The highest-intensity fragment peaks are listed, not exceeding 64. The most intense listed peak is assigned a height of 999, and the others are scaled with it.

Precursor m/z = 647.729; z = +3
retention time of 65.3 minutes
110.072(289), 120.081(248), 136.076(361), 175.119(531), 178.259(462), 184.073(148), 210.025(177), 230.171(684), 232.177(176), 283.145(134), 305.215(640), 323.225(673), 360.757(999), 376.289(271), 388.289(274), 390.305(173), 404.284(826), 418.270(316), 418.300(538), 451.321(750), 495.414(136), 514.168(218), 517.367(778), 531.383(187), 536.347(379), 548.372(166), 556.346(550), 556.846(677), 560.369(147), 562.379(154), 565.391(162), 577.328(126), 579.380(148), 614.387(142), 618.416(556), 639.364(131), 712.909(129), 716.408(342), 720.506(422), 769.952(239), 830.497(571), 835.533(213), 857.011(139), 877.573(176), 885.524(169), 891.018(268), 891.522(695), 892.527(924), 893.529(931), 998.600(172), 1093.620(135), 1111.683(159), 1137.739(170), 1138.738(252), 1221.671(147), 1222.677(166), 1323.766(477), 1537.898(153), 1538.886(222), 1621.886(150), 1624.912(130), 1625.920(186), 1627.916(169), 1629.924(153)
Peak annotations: 136.076 = imm Y | 175.119 = y1 | 305.215 = intact tag | 360.757 = y3++ | 376.289 = a1 | 404.284 = b1 | 418.270 = y4++ | 517.367 = b2 | 556.346 = y6++ | 556.846 = y6++ iso1 | 618.416 = b3 | 712.909 = y9++ | 720.506 = y3 | 830.497 = b5 | 835.533 = y4 | 998.600 = y5 | 1111.683 = y6 | 1221.671 = b8 | 1222.677 = b8 iso1 | 1323.766 = y8 | 1537.898 = y10
Candidates, best first:
- (tmtpro)-VLTPDLYN(deam)K(tmtpro)LR	very strong, 99%
Mods: a TMTpro tag on the N-terminus, deamidation on N8 and a TMTpro tag on K9; Calculated mass: 1940.1592 Da; Share of listed intensity explained: 43%; Bonds covered: 8 of 10; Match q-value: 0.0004; From protein: Creatine kinase M-type (Ckm, P07310); Neutral mass: 1940.165 Da

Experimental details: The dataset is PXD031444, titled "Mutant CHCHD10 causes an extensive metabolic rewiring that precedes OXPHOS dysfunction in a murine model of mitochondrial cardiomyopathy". organism=Mus musculus. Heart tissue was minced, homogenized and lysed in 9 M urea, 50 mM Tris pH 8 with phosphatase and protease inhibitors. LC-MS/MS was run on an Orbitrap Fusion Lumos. Sample conditions: material: heart. Digested with trypsin. Fragmentation was carried out by HCD, with Orbitrap Fusion Lumos as the instrument.